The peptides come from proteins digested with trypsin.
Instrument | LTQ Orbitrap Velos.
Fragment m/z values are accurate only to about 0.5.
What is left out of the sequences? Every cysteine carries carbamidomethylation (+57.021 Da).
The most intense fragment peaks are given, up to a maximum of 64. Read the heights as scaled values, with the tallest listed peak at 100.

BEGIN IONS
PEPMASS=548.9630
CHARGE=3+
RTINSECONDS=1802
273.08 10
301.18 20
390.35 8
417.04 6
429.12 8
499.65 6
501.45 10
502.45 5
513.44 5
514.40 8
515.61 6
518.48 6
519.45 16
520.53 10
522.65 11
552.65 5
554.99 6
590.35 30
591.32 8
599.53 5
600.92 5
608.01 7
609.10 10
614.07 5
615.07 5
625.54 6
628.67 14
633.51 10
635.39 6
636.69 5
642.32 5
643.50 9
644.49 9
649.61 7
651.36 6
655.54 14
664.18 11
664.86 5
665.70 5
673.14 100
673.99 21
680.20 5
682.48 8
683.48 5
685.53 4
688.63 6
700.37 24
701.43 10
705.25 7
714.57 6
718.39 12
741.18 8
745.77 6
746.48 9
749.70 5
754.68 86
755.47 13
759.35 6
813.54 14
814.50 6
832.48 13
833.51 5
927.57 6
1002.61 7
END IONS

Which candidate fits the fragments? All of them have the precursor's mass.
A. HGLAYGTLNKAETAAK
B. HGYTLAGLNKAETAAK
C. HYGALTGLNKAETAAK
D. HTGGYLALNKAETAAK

Which one? C, HYGALTGLNKAETAAK.

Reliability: confident, 99%
Peak labels: y4 = 390.35, y6 = 590.35, y7 = 718.39, y8 = 832.48, y10 = 1002.61, y12++ = 609.10, y14++ = 673.14, y15++ = 754.68, b2 = 301.18, b6 = 643.50, b7 = 700.37, b8 = 813.54, b12++ = 628.67, b14++ = 714.57, a2 = 273.08, y5 or b10-H2O++ = 519.45, y6 13C = 591.32, y8 13C = 833.51